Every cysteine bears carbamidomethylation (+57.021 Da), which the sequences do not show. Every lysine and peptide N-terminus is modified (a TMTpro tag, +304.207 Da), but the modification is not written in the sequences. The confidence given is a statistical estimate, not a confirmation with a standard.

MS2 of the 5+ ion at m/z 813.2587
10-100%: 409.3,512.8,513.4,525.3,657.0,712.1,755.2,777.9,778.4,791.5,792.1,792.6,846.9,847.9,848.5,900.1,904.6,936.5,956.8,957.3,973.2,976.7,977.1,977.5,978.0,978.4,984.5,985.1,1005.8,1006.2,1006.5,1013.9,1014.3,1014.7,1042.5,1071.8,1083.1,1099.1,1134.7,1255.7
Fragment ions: 409.3 y4++; 657.0 y14+++; 712.1 b9-H2O++; 791.5 y11++; 904.6 y13++; 984.5 y14++; 1014.3 y25+++; 1042.5 y15++; 1099.1 y16++; 1255.7 y19++
Leading candidate: KDGNASGTTLLEALDCILPPTRPTDKPLR, probability 90%
Modified residues: only the fixed ones
Molecular formula: C159[13C]21H304N42[15N]6O54S
Theoretical neutral mass: 4061.2765 Da
Share of listed intensity explained: 23%
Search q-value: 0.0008
Residues the ladder does not order: K1-N4, A5-L10, L11-A13, P19-D25, K26-R29

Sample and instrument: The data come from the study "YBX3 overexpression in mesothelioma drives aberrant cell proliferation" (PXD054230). Sample organism: Homo sapiens. Proteolysis was carried out with trypsin. Peptides were fragmented with CID and the spectra were recorded on Orbitrap Fusion Lumos. The fragment scans are low resolution (about ±0.5 m/z).